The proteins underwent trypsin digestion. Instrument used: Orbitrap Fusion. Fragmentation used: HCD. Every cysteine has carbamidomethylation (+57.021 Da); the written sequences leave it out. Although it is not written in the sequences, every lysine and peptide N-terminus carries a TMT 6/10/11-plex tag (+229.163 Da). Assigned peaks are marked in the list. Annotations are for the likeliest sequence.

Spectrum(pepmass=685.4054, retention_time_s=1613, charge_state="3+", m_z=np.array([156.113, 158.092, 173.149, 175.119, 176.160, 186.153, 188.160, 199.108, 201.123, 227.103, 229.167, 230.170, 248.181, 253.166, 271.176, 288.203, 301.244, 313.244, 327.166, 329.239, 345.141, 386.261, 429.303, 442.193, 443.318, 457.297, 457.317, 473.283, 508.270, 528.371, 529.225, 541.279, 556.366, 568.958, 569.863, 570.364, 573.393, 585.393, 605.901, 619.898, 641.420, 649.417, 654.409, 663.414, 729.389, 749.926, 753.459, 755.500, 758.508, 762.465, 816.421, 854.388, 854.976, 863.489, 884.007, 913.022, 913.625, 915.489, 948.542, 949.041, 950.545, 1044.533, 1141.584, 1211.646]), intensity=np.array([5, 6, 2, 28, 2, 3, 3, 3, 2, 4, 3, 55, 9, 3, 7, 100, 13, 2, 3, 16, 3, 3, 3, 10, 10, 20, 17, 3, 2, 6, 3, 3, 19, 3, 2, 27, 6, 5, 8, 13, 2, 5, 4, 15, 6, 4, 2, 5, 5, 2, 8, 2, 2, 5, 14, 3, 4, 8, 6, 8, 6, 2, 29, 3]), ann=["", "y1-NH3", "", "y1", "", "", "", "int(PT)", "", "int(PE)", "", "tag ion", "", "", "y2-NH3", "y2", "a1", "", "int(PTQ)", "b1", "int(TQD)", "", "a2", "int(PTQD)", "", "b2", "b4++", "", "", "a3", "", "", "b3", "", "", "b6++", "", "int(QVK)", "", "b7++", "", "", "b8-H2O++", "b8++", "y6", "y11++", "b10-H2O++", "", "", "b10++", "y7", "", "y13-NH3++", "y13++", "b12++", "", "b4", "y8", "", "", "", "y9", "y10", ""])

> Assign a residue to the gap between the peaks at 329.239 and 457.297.
The interval measures 128.058 and matches glutamine (Q), residue mass 128.059.

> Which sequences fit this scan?
1. VQVKPEVSPTQDIR, probability 99%

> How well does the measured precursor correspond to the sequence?
A theoretical m/z of 685.4052 puts the error at +0.3 ppm.

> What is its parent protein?
RanBP-type and C3HC4-type zinc finger-containing protein 1 (Rbck1, Q62921), residues 43 to 56.

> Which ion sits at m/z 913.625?
The peak at m/z 913.625 belongs to b4, i.e. the first 4 residues (VQVK), charge 1+.

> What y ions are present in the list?
y1, y2, y6, y7, y8, y9, y10, y11 and y13.